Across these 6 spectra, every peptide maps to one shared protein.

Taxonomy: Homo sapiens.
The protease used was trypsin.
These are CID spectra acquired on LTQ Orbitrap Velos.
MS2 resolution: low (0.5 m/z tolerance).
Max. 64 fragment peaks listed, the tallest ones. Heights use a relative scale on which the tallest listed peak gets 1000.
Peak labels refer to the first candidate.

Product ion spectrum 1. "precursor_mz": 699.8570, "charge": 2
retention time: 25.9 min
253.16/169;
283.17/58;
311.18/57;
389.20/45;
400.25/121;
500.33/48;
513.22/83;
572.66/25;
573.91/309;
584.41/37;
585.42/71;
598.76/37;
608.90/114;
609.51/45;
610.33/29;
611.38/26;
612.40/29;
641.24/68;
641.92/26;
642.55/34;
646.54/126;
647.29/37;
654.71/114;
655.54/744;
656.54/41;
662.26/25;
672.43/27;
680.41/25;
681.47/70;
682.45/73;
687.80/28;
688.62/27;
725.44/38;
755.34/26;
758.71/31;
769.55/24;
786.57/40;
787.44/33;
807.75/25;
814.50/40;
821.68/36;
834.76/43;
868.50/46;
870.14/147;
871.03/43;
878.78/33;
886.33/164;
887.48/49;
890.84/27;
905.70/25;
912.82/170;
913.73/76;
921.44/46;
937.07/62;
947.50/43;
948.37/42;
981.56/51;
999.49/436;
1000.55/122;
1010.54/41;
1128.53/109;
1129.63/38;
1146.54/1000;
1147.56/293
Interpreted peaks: 253.16: y2, 389.20: b4, 400.25: y3, 513.22: y4, 585.42: b6, 612.40: y5, 681.47: y6-H2O, 814.50: y7, 868.50: b9-H2O, 886.33: b9, 887.48: b9 isotope, 981.56: b10-H2O, 999.49: b10, 1000.55: b10 isotope, 1010.54: y9, 1128.53: b11-H2O, 1129.63: b11-H2O isotope, 1146.54: b11, 1147.56: b11 isotope
Leading candidate: MLGSPVDSVLFYA (very high)

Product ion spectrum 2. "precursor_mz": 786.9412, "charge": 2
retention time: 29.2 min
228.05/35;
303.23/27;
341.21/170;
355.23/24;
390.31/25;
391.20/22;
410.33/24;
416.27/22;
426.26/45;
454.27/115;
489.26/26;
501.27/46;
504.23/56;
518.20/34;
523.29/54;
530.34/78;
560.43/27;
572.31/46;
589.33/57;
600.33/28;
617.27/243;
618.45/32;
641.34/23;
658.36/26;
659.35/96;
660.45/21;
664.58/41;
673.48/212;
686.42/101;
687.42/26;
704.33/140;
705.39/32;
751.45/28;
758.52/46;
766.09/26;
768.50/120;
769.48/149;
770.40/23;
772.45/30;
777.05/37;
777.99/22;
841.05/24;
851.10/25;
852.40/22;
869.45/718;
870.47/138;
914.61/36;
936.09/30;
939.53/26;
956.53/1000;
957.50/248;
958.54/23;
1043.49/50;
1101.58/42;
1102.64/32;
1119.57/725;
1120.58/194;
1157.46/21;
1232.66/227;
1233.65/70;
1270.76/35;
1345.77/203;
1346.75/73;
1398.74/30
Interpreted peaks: 228.05: b2, 303.23: y2, 341.21: b3, 416.27: y3, 426.26: a4, 454.27: b4, 530.34: y4, 560.43: y9^2, 589.33: a5, 600.33: b5-NH3, 617.27: b5, 618.45: b5 isotope, 641.34: y5-H2O, 659.35: y5, 660.45: y5 isotope, 673.48: y11^2, 686.42: b6-H2O, 704.33: b6, 705.39: b6 isotope, 772.45: y6, 852.40: y7-NH3, 869.45: y7, 870.47: y7 isotope, 914.61: b8, 939.53: y8-NH3, 956.53: y8, 957.50: y8 isotope, 1043.49: b9, 1101.58: y9-H2O, 1119.57: y9, 1120.58: y9 isotope, 1232.66: y10, 1233.65: y10 isotope, 1270.76: b11, 1345.77: y11, 1346.75: y11 isotope, 1398.74: b12
Leading candidate: VQLLYSPIENIQR (very high)

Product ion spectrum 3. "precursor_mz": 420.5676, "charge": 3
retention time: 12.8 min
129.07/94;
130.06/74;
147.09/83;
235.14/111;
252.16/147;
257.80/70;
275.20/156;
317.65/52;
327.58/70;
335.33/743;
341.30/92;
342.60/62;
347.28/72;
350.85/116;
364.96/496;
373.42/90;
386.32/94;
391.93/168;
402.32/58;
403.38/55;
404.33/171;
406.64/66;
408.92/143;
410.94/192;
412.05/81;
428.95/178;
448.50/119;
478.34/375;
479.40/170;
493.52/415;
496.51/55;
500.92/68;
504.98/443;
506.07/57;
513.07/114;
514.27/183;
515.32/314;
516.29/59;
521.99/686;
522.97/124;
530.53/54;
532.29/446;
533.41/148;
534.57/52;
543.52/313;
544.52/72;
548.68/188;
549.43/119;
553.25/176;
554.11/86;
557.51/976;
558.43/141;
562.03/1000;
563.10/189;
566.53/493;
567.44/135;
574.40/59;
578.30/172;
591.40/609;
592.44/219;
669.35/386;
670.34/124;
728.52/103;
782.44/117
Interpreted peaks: 147.09: y1, 235.14: b2-NH3, 252.16: b2, 257.80: y5-H2O^2, 275.20: y3, 335.33: y6^2, 347.28: b3-H2O, 364.96: b6^2, 391.93: y7^2, 404.33: y4, 428.95: b7^2, 448.50: y8^2, 478.34: b4, 493.52: b8^2, 504.98: y9^2, 514.27: y5-H2O, 521.99: b9^2, 532.29: y5, 533.41: y5 isotope, 557.51: b10^2, 562.03: y10^2, 574.40: b5-NH3, 591.40: b5, 592.44: b5 isotope, 669.35: y6, 670.34: y6 isotope, 728.52: b6, 782.44: y7
Leading candidate: HNLLLHQEGAK (very high)

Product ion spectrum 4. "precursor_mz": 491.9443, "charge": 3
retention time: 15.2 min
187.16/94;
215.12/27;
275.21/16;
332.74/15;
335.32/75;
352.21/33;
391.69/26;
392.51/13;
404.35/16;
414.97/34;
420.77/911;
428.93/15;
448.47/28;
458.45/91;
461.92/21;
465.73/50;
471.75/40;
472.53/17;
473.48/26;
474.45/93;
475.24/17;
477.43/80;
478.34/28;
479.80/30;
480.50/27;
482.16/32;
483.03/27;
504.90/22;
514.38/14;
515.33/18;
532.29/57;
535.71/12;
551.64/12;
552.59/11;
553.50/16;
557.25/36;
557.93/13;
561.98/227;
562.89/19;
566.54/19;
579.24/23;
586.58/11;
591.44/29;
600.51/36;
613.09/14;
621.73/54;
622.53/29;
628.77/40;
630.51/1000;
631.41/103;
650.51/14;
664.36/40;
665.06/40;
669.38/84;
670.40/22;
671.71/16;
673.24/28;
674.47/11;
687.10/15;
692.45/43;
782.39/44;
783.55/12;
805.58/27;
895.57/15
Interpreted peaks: 187.16: a2, 215.12: b2, 335.32: y6^2, 352.21: b3, 391.69: y7^2, 420.77: y11^3, 448.47: y8^2, 458.45: y12^3, 471.75: b8^2, 504.90: y9^2, 532.29: y5, 561.98: y10^2, 600.51: b10^2, 628.77: b11^2, 630.51: y11^2, 664.36: b12^2, 669.38: y6, 670.40: y6 isotope, 692.45: b6, 782.39: y7, 783.55: y7 isotope, 805.58: b7
Leading candidate: TLHNLLLHQEGAK (very high)

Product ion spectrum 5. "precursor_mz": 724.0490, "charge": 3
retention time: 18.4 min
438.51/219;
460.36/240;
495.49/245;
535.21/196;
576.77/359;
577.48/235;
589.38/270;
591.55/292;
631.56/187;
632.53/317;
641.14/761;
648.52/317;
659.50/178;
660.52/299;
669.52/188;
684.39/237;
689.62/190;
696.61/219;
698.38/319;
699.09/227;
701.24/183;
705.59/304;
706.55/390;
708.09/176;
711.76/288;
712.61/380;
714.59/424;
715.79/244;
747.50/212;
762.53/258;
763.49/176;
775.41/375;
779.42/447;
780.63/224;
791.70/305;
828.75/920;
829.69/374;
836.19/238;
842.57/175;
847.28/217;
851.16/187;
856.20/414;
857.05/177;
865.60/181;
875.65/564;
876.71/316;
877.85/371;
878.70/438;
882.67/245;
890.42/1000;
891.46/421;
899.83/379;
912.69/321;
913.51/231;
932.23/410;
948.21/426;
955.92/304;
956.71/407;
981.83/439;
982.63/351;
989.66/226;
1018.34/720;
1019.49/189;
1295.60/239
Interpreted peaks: 438.51: b8^2, 460.36: y4, 495.49: b9^2, 535.21: b5, 576.77: b10^2, 589.38: y5, 591.55: y10^2, 641.14: b11^2, 648.52: y11^2, 660.52: y6, 689.62: b12-H2O^2, 698.38: b12^2, 762.53: b7, 775.41: y7, 791.70: b14^2, 856.20: b15^2, 875.65: b8, 876.71: b8 isotope, 890.42: y8, 891.46: y8 isotope, 912.69: b16^2, 948.21: b17^2, 989.66: b9 or b18-H2O^2, 1018.34: y9, 1019.49: y9 isotope, 1295.60: y11
Leading candidate: KHAVVNLINYQDDAELATR (very high)

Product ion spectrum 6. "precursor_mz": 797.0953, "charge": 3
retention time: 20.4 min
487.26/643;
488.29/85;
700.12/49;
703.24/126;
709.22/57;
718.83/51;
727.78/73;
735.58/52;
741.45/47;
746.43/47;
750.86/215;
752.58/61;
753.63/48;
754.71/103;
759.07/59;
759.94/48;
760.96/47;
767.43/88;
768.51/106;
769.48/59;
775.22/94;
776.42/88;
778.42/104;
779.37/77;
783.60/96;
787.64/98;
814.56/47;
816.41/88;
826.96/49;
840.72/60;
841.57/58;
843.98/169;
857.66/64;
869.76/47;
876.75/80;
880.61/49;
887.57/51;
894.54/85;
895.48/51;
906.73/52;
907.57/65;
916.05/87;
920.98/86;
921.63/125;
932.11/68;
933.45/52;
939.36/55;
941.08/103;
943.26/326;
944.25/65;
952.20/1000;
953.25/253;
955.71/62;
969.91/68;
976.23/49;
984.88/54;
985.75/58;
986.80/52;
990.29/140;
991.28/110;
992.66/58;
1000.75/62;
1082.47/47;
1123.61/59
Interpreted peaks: 487.26: y4, 488.29: y4 isotope, 703.24: y6, 754.71: y22^3, 778.42: b16-H2O^2, 787.64: b16^2, 816.41: y7, 843.98: b17^2, 876.75: y17^2, 894.54: b18^2, 941.08: y18^2, 943.26: b19-H2O^2, 952.20: b19^2, 990.29: y19^2, 1123.61: y10
Leading candidate: KPAIVEAGGMQALGLHLTDPSQR (very high)

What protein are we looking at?
Catenin beta-1 (CTNNB1, P35222).

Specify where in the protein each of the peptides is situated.
KHAVVNLINYQDDAELATR (133-151), MLGSPVDSVLFYA (243-255), TLHNLLLHQEGAK (258-270), HNLLLHQEGAK (260-270), KPAIVEAGGMQALGLHLTDPSQR (354-376), VQLLYSPIENIQR (600-612).

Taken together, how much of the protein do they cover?
In residues: 81 of 781, or 10%.